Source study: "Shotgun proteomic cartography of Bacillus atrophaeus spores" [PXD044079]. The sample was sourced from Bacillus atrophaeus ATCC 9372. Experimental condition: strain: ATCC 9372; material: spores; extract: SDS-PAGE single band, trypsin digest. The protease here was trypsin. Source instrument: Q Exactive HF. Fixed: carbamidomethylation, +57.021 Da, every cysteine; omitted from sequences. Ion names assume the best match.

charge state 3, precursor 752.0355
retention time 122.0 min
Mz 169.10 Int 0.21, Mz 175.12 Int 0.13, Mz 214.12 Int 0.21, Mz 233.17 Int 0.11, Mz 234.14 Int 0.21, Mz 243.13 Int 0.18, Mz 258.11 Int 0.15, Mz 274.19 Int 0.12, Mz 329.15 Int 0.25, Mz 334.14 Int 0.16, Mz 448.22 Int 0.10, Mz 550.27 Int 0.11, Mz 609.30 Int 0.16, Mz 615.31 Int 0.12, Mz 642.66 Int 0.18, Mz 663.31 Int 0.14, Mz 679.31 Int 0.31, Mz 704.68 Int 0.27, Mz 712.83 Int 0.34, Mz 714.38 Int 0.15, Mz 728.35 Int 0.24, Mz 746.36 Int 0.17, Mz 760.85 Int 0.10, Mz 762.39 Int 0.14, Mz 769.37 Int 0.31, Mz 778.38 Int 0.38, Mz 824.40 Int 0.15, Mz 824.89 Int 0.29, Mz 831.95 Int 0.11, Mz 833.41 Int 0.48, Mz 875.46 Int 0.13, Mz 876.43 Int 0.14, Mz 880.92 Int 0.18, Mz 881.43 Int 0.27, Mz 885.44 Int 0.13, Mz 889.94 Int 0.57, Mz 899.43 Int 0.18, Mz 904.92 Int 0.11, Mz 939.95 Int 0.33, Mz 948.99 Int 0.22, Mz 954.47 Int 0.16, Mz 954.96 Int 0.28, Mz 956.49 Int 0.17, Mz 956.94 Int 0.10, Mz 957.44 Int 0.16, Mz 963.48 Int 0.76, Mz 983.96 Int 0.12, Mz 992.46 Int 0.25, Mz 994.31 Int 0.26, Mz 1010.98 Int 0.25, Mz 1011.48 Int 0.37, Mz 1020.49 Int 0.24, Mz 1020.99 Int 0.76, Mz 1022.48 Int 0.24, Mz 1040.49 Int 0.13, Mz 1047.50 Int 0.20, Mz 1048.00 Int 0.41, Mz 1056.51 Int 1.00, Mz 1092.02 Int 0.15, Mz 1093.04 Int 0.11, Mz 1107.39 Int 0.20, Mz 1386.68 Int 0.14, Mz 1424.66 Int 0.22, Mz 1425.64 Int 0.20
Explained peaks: none
Candidate peptides: none found